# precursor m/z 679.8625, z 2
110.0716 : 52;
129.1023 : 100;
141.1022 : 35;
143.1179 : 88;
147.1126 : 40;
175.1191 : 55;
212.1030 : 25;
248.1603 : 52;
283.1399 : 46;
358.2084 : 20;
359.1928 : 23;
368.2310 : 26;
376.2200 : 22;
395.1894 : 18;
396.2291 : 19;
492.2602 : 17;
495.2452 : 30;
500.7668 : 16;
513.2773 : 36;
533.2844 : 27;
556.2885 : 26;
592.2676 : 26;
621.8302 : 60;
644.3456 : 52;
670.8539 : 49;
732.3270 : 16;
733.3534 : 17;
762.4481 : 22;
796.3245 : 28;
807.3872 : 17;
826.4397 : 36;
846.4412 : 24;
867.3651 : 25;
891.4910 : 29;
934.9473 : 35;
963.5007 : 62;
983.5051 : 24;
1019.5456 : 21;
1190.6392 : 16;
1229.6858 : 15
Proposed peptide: APNLHEALHQTK (confidence 99%)
Mods: none
Theoretical neutral mass: 1357.7102 Da
Bond coverage: 10 of 11
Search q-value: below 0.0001
Taxon: Mus musculus
Order taken from the database: E6-A7
Assigned peaks: y_1 at 147.1126, y_2 at 248.1603, y_3 at 376.2200, y_4 at 513.2773, y_7 at 826.4397, y_8 at 963.5007, y_10 at 1190.6392, y_11²⁺ at 644.3456, b_3 at 283.1399, b_4 at 396.2291, b_5 at 533.2844, b_7 at 733.3534, b_8 at 846.4412, b_9 at 983.5051, b_9²⁺ at 492.2602, b_10²⁺ at 556.2885, y_1-H2O at 129.1023, y_3-H2O at 358.2084, y_3-NH3 at 359.1928, a_2 at 141.1022, a_4 at 368.2310, parent-H2O²⁺ at 670.8539, int. PN at 212.1030, Imm-H at 110.0716

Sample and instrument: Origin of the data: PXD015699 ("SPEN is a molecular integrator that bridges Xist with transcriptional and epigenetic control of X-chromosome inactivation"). Organism of origin: Mus musculus. Experimental condition: material: nuclear extract; extract: GFP-trap immunoprecipitate. The protease here was trypsin. Spectra were recorded on Q Exactive HF-X using HCD fragmentation.